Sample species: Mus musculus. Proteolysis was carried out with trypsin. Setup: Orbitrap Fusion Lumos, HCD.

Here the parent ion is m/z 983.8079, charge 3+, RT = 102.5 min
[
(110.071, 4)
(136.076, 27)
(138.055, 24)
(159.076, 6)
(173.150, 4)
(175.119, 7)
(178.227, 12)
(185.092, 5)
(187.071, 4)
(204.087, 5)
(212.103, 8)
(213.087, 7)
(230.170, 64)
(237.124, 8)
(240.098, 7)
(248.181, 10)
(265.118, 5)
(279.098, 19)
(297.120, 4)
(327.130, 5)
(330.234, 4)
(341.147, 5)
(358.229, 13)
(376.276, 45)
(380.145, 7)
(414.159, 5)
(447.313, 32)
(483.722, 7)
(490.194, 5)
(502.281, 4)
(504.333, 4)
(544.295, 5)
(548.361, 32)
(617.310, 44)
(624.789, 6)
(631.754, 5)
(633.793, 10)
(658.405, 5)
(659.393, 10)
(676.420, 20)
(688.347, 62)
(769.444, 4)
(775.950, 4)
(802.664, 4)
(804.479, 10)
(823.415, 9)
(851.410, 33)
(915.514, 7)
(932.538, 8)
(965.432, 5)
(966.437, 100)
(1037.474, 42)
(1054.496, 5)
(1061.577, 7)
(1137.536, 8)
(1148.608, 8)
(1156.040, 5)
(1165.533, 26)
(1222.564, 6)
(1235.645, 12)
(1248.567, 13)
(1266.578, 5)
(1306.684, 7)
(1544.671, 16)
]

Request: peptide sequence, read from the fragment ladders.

Precursor record: m/z 983.8079 | charge 3+ | neutral mass 2948.402 Da.

Series: y; read from: C-terminus; start: water plus a proton (19.018):
y1 376.276: +357.258 = K(+229.16)
y2 447.313: +71.037 = A
y3 548.361: +101.048 = T
y4 676.420: +128.059 = Q
y5 804.479: +128.059 = Q
y6 932.538: +128.059 = Q
y7 1061.577: +129.039 = E
y8 1148.608: +87.031 = S
y9 1235.645: +87.037 = S
y10 1306.684: +71.039 = A
From the final y ion to the full peptide (MH+): 1642.73 = a gap that this step does not resolve

From a start of one proton (1.007), the b ions read from the N-terminal end:
b1 358.229: +357.222 = Q with the terminal +229.16
b3 502.281: +144.052 = possibly G + S
b4 617.310: +115.029 = D
b5 688.347: +71.037 = A
b6 851.410: +163.063 = Y
b7 966.437: +115.027 = D
b8 1037.474: +71.037 = A
b9 1165.533: +128.059 = Q
b10 1266.578: +101.045 = T
b12 1544.671: +278.093 = possibly D + Y, or F + M, or M + M(+15.99)

Joining the ladders at b 1544.671 and y 1306.684: 99.06 = V

These singly charged ions give only part of the sequence: (+229.16)-Q(144.052 Da)DAYDAQT(278.093 Da)VASSEQQQTAK(+229.16).

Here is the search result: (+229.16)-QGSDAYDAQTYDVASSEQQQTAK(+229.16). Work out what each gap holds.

144.052 = GS (calculated 144.053)
278.093 = YD (calculated 278.090)
The peptide's calculated mass is 2948.404 Da.

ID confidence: 99%
Explained peaks:
* 136.076 = immonium Y
* 159.076 = internal AS
* 187.071 = internal DA
* 230.170 = tag ion
* 237.124 = internal TY-CO
* 265.118 = internal TY
* 279.098 = internal YD
* 330.234 = a1
* 358.229 = b1
* 376.276 = y1
* 380.145 = internal TYD
* 447.313 = y2
* 502.281 = b3
* 548.361 = y3
* 617.310 = b4
* 658.405 = y4-H2O
* 659.393 = y4-NH3
* 676.420 = y4
* 688.347 = b5
* 804.479 = y5
* 823.415 = a6
* 851.410 = b6
* 915.514 = y6-NH3
* 932.538 = y6
* 966.437 = b7
* 1037.474 = b8
* 1061.577 = y7
* 1137.536 = a9
* 1148.608 = y8
* 1165.533 = b9
* 1235.645 = y9
* 1248.567 = b10-H2O
* 1266.578 = b10
* 1306.684 = y10
* 1544.671 = b12